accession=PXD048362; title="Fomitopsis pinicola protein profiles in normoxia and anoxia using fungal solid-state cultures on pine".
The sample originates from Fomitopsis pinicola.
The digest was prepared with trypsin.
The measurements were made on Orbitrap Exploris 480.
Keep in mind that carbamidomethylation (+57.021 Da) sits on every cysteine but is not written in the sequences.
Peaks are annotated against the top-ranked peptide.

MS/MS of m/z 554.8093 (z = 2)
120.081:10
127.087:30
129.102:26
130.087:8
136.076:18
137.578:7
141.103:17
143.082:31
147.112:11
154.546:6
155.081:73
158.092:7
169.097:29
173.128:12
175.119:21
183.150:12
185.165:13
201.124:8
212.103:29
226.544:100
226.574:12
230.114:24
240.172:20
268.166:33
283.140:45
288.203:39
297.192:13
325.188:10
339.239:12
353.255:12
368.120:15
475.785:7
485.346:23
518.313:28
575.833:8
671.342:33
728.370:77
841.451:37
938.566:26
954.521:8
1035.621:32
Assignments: y_1+ 175.12; y_2+ 288.20; y_6+ 671.34; y_7+ 728.37; y_8+ 841.45; b_2+ 155.08; b_3+ 268.17; y_1-NH3+ 158.09; a_2+ 127.09; a_3+ 240.17
Interpretation: GPIIGPNGDIR (99%)
Modifications: none
Chemical formula: C48H81N15O15
Theoretical neutral mass: 1107.6037 Da
Precursor mass error: +0.4 ppm
Matched intensity: 38%
Protein match: NAD-binding protein (FOMPIDRAFT_158748, S8DZD4)
Location: 146-156
Neutral mass: 1107.604 Da
Order taken from the database: G1-P2, P6-D9